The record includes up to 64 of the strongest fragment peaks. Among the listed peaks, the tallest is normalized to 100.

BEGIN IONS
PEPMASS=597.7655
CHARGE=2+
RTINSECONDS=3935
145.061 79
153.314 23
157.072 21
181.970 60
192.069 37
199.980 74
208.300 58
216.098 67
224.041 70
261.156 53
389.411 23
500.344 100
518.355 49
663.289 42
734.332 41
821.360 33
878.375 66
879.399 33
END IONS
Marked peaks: 145.061 is b2+, 216.098 is b3+, 261.156 is y3+, 663.289 is y7+, 734.332 is y8+, 821.360 is y9+, 878.375 is y10+
Putative peptide: SGATGSASAEDGGK
ID confidence: 0.99
Competing matches: none close
Matched intensity: 41%
Backbone bonds with an ion: 7 of 13
Protein: Pyruvate:ferredoxin oxidoreductase (DFE_3289, A0A2Z6B3I9)
Organism: Desulfovibrio ferrophilus
Termini: one end was not made by the enzyme
Order not fixed by the main ion series: S1-G2, S8-D11, G12-K14

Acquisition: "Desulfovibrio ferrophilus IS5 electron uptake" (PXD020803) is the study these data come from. Biological source: Desulfovibrio ferrophilus. Sample details: strain: IS5; material: whole cells. The enzyme used for digestion was trypsin. Run on Q Exactive HF.